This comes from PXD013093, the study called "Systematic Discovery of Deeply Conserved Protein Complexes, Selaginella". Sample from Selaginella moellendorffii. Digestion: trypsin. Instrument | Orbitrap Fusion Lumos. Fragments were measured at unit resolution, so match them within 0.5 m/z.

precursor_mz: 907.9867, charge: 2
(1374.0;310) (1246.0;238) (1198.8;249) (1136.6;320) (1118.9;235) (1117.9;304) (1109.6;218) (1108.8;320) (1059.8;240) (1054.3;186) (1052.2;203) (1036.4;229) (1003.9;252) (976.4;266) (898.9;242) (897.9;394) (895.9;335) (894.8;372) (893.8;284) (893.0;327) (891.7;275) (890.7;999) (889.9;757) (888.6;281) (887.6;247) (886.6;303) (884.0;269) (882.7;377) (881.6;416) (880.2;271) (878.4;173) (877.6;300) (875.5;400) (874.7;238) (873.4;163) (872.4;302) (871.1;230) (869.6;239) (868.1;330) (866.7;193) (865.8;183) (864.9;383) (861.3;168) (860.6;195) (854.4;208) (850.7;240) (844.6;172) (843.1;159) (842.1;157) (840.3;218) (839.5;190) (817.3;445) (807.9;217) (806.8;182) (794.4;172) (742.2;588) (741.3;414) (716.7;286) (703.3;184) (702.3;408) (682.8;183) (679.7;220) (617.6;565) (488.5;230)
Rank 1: EALQQQNVSTVETVLR, probability 99%
Modifications: none; Explained intensity: 14%; Cleavages seen: 7 of 15; Taxon: Selaginella moellendorffii
Matched peaks:
617.6  y5+
1374.0  y12+
1117.9  y10+
716.7  y6+
1003.9  y9+
1198.8  b11+
1246.0  y11+
1118.9  y10+ M+1
488.5  y4+